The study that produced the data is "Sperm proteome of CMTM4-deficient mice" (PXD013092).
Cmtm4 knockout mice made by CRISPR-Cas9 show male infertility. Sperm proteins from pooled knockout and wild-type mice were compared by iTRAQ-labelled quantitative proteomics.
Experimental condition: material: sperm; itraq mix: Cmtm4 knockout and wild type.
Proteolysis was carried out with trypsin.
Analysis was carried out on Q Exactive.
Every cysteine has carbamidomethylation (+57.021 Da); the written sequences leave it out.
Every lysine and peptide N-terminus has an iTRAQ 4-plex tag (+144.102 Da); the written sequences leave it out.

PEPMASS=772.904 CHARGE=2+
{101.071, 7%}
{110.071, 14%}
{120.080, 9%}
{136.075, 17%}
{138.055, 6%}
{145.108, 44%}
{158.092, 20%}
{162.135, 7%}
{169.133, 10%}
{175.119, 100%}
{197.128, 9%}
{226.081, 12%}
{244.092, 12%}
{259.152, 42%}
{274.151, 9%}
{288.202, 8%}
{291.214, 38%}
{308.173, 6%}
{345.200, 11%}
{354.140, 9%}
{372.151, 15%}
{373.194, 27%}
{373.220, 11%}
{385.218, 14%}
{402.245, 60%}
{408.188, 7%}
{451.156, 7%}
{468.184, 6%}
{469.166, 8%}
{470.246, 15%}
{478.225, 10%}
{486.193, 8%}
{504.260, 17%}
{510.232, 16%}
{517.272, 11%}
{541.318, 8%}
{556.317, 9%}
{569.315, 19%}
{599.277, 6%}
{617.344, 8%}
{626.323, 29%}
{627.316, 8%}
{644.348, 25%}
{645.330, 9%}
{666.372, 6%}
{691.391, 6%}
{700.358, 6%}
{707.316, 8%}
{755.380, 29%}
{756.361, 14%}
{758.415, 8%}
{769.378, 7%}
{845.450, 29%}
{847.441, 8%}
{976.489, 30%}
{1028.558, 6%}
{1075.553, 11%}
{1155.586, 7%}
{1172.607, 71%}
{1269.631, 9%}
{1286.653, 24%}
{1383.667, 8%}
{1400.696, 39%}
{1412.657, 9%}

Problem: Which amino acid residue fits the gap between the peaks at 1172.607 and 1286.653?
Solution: The gap comes to 114.046. The residue that fits is asparagine (N), residue mass 114.043.

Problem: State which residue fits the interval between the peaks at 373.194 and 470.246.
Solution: The interval measures 97.052 and matches proline (P), residue mass 97.053.

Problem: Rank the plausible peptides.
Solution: NNPVMSLQDQVR
Posterior probability: 0.99
Competing matches: none close

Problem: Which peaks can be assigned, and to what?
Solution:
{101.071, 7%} Q immonium
{110.071, 14%} ?
{120.080, 9%} ?
{136.075, 17%} ?
{138.055, 6%} ?
{145.108, 44%} intact tag
{158.092, 20%} y1-NH3
{162.135, 7%} ?
{169.133, 10%} internal PV-CO
{175.119, 100%} y1
{197.128, 9%} internal PV
{226.081, 12%} ?
{244.092, 12%} internal QD
{259.152, 42%} b1
{274.151, 9%} ?
{288.202, 8%} ?
{291.214, 38%} ?
{308.173, 6%} ?
{345.200, 11%} a2
{354.140, 9%} ?
{372.151, 15%} internal QDQ
{373.194, 27%} b2
{373.220, 11%} ?
{385.218, 14%} y3-NH3
{402.245, 60%} y3
{408.188, 7%} ?
{451.156, 7%} ?
{468.184, 6%} ?
{469.166, 8%} ?
{470.246, 15%} b3
{478.225, 10%} ?
{486.193, 8%} ?
{504.260, 17%} ?
{510.232, 16%} ?
{517.272, 11%} y4
{541.318, 8%} a4
{556.317, 9%} ?
{569.315, 19%} b4
{599.277, 6%} ?
{617.344, 8%} ?
{626.323, 29%} ?
{627.316, 8%} y5-H2O
{644.348, 25%} ?
{645.330, 9%} y5
{666.372, 6%} ?
{691.391, 6%} ?
{700.358, 6%} b5
{707.316, 8%} ?
{755.380, 29%} ?
{756.361, 14%} ?
{758.415, 8%} y6
{769.378, 7%} b6-H2O
{845.450, 29%} y7
{847.441, 8%} ?
{976.489, 30%} y8
{1028.558, 6%} ?
{1075.553, 11%} y9
{1155.586, 7%} y10-NH3
{1172.607, 71%} y10
{1269.631, 9%} y11-NH3
{1286.653, 24%} y11
{1383.667, 8%} ?
{1400.696, 39%} ?
{1412.657, 9%} ?